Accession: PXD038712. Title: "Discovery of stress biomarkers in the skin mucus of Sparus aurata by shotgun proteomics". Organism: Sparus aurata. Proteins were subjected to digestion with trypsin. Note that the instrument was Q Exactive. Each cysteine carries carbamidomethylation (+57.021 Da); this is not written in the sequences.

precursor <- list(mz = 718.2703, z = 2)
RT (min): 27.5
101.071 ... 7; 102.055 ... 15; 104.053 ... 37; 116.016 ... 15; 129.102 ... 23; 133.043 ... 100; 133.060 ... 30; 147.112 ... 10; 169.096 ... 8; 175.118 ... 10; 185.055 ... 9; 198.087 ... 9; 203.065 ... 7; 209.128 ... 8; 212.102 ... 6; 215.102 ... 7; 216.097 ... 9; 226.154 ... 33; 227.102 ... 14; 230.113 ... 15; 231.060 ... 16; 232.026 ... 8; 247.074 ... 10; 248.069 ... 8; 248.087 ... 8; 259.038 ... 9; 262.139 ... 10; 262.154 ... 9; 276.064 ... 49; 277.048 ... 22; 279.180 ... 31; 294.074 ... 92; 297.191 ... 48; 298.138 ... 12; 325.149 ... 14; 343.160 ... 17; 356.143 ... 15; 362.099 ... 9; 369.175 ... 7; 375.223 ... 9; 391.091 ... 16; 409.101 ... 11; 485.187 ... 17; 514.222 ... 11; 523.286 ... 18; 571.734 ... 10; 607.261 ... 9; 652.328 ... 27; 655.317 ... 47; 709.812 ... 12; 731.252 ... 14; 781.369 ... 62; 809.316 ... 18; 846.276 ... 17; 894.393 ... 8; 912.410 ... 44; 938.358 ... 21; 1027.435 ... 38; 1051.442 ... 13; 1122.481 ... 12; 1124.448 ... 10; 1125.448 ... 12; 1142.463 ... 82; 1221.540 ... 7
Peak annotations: 294.07 is y2 +CD, 409.10 is y3 +D, 226.15 is b2 +KP, 297.19 is b3 +A, 523.29 is b5 +PE, 652.33 is b6 +E, 781.37 is b7 +E, 912.41 is b8 +M, 1027.44 is b9 +D, 514.22 is b9²⁺, 1142.46 is b10 +D, 571.73 is b10²⁺, 276.06 is y2-H2O, 391.09 is y3-H2O, 209.13 is b2-NH3, 279.18 is b3-H2O, 894.39 is b8-H2O, 1124.45 is b10-H2O, 169.10 is internal PA, 203.07 is internal DD-CO, 227.10 is internal PE, 231.06 is internal DD, 247.07 is internal MD, 298.14 is internal APE, 356.14 is internal PEE, 362.10 is internal MDD, 485.19 is internal PEEE, 731.25 is internal PEEEMD, 102.06 is imm(E), 104.05 is imm(M), 133.04 is imm(C(cam)), 1125.45 is b10-H2O 13C
Best hit: KPAPEEEMDDCD
ID confidence: almost certain
Other possibilities: none
Monoisotopic mass: 1434.5279 Da
Mass error: -1.3 ppm
Bond coverage: 8 of 11
Protein match: Eukaryotic translation elongation factor 1 gamma (EEF1G, A0A671VRW6)
Position in protein: 268-279
Measured neutral mass: 1434.526 Da
Specificity: one end was not made by the enzyme
Order not fixed by the main ion series: K1-P2, P4-E5, C11-D12